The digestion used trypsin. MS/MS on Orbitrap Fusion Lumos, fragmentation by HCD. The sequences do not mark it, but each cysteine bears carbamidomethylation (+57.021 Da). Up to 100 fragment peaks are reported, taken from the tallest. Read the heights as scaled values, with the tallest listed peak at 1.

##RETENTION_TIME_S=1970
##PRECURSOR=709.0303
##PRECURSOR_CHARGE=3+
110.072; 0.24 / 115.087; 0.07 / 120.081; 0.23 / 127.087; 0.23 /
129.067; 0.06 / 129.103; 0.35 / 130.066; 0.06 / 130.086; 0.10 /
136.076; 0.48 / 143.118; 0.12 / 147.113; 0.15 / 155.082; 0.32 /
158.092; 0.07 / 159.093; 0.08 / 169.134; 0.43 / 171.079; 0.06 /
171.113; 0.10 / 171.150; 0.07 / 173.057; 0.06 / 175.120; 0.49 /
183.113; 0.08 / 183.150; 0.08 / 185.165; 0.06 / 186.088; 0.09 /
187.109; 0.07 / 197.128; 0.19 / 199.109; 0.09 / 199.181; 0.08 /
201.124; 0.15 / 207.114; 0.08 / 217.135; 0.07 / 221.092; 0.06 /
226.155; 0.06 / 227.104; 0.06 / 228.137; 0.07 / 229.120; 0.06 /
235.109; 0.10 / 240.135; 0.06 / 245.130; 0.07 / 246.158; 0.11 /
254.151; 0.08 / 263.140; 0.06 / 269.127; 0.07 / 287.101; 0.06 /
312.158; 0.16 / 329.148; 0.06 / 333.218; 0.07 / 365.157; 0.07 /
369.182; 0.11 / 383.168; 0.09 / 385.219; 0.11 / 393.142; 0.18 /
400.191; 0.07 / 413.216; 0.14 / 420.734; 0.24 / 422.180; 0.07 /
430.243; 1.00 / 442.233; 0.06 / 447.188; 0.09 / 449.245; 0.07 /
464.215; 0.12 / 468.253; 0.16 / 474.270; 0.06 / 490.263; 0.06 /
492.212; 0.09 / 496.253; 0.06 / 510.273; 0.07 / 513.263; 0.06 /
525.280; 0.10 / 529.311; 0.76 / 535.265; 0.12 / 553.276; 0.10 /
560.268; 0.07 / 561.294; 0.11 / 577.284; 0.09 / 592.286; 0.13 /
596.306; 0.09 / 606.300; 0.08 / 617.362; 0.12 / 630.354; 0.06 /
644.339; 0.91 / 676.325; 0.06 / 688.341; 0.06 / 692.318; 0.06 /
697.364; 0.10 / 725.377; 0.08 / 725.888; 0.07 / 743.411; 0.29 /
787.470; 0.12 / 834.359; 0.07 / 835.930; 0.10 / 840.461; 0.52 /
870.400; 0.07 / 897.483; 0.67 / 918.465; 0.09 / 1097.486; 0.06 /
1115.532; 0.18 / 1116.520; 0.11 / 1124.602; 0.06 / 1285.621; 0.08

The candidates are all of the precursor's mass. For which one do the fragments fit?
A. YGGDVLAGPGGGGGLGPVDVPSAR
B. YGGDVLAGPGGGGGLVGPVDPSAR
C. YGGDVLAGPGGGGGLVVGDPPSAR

YGGDVLAGPGGGGGLGPVDVPSAR, choice A.

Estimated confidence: secure, 99%
Marked peaks: 430.243 (y4); 644.339 (y6); 529.311 (y5); 897.483 (y9); 840.461 (y8); 175.120 (y1); 136.076 (imm. Y); 169.134 (internal-PV-CO); 155.082 (internal-GP); 743.411 (y7); 420.734 (y8++); 127.087 (internal-GP-CO); 197.128 (internal-PV); 393.142 (b4); 312.158 (internal-PVD); 413.216 (y4-NH3); 464.215 (a5); 143.118 (internal-GL-CO); 369.182 (internal-GPVD); 246.158 (y2); 171.113 (internal-GL); 492.212 (b5); 383.168 (internal-PGGGGG); 725.377 (y17++); 207.114 (y4-NH3++); 1285.621 (b16); 254.151 (internal-GPV); 228.137 (internal-GGL); 269.127 (internal-GPGG); 449.245 (y9++); 158.092 (y1-NH3); 1124.602 (y12); 329.148 (internal-GGDV); 173.057 (internal-GD); 129.067 (internal-AG); 221.092 (b2)